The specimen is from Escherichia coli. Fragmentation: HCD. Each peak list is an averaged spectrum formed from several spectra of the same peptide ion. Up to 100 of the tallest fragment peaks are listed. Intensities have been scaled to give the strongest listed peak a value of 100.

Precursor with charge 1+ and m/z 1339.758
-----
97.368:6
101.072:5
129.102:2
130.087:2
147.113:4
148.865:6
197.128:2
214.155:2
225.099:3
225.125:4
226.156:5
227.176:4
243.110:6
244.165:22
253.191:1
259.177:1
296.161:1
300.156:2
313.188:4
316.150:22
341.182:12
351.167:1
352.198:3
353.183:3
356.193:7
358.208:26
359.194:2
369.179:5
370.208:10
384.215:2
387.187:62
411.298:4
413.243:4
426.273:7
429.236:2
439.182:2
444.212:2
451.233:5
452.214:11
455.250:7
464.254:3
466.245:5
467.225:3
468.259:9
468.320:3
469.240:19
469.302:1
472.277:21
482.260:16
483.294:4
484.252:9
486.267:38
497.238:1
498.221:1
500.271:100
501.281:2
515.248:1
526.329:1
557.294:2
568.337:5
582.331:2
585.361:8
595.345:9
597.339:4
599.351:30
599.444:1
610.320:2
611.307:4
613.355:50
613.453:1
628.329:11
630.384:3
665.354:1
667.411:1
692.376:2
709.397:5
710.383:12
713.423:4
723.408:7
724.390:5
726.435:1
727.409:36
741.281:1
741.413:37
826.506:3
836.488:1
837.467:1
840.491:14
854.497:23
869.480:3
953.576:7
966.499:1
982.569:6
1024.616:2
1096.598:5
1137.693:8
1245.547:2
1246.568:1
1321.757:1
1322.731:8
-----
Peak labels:
* 500.271 = b5
* 387.187 = b4
* 613.355 = b6
* 486.267 = y4
* 741.413 = b7
* 727.409 = y6
* 599.351 = y5
* 358.208 = y3
* 854.497 = b8
* 244.165 = y2
* 316.150 = b3
* 472.277 = a5
* 840.491 = y7
* 710.383 = y6-NH3
* 370.208 = int(QIQ)
* 484.252 = int(QIQN)
* 468.259 = y4-H2O
* 595.345 = b6-H2O
* 1322.731 = precursor-NH3
* 1137.693 = y10
* 585.361 = a6
* 426.273 = int(ALIQ)
* 953.576 = y8
* 356.193 = int(IQN)
* 723.408 = b7-H2O
* 243.110 = int(QN)
* 1096.598 = b10
* 101.072 = Q immonium
* 226.156 = y2-H2O
* 724.390 = b7-NH3
* 411.298 = int(IALI)
* 483.294 = int(IQIQ)
* 147.113 = y1
* 713.423 = a7
* 413.243 = int(DIAL)
* 227.176 = int(LI)
* 826.506 = a8
* 468.320 = int(LIQI)
* 129.102 = y1-H2O
* 300.156 = int(DIA)
* 1024.616 = y9
* 501.281 = b5 isotope
* 359.194 = a4
* 1321.757 = precursor-H2O
* 836.488 = b8-H2O
* 837.467 = b8-NH3
Match: SDIALIQIQNPK (almost certain)
Modified residues: none
Molecular formula: C59H102N16O19
Calculated mass: 1338.7507 Da
Share of listed intensity explained: 77%
Source protein: Periplasmic serine endoprotease DegP (degP, P0C0V0)
Location: 160-171
Organism: Escherichia coli
Stretches of unproven order: S1-D2